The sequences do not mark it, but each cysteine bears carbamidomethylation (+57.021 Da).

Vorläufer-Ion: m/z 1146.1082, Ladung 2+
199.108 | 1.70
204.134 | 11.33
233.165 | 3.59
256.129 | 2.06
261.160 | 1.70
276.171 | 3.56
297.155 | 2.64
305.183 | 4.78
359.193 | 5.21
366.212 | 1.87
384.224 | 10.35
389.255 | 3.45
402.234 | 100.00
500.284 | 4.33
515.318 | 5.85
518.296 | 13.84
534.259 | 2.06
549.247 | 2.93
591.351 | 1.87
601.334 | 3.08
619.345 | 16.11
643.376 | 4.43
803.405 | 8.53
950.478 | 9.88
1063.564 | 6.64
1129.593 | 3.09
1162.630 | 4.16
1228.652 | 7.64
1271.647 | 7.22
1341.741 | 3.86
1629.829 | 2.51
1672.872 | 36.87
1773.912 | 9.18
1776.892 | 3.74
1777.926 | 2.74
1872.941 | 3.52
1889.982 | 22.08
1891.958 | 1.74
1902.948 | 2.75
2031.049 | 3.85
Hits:
#1 LFKETPENGLVIFCGAIPTGK	99%
Mods: only the fixed ones
Precursor mass error: -0.6 ppm
Intensity explained: 93%
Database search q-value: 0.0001
From protein: Peptide chain release factor subunit 1 (prf, A0A060HNE3)
Location: 87-107
Organism: Nitrososphaera viennensis
Precursor neutral mass: 2290.202 Da
Assigned peaks:
199.108 | 1.70 int(TP)
204.134 | 11.33 y2+
233.165 | 3.59 a2+
256.129 | 2.06 int(PTG)
261.160 | 1.70 b2+
276.171 | 3.56 int(FK)
297.155 | 2.64 none
305.183 | 4.78 y3+
359.193 | 5.21 int(KET)
366.212 | 1.87 none
384.224 | 10.35 y4-H2O+
389.255 | 3.45 b3+
402.234 | 100.00 y4+
500.284 | 4.33 b4-H2O+
515.318 | 5.85 y5+
518.296 | 13.84 b4+
534.259 | 2.06 none
549.247 | 2.93 none
591.351 | 1.87 a5+
601.334 | 3.08 b5-H2O+
619.345 | 16.11 b5+
643.376 | 4.43 y7+
803.405 | 8.53 y8+
950.478 | 9.88 y9+
1063.564 | 6.64 y10+
1129.593 | 3.09 b10+
1162.630 | 4.16 y11+
1228.652 | 7.64 b11+
1271.647 | 7.22 none
1341.741 | 3.86 b12+
1629.829 | 2.51 none
1672.872 | 36.87 y16+
1773.912 | 9.18 y17+
1776.892 | 3.74 b16+
1777.926 | 2.74 none
1872.941 | 3.52 b17-NH3+
1889.982 | 22.08 b17+
1891.958 | 1.74 none
1902.948 | 2.75 y18+
2031.049 | 3.85 y19+

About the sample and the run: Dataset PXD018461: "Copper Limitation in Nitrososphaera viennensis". Sample: Nitrososphaera viennensis EN76. Sample details: strain: EN76; material: cells; treatment: copper limitation (TETA chelator); time: 13 days; extract: TRIzol protein extract. Protease for the digest: trypsin. Instrument = Q Exactive Plus. Charge deconvolution was applied to those fragments whose charge was readable.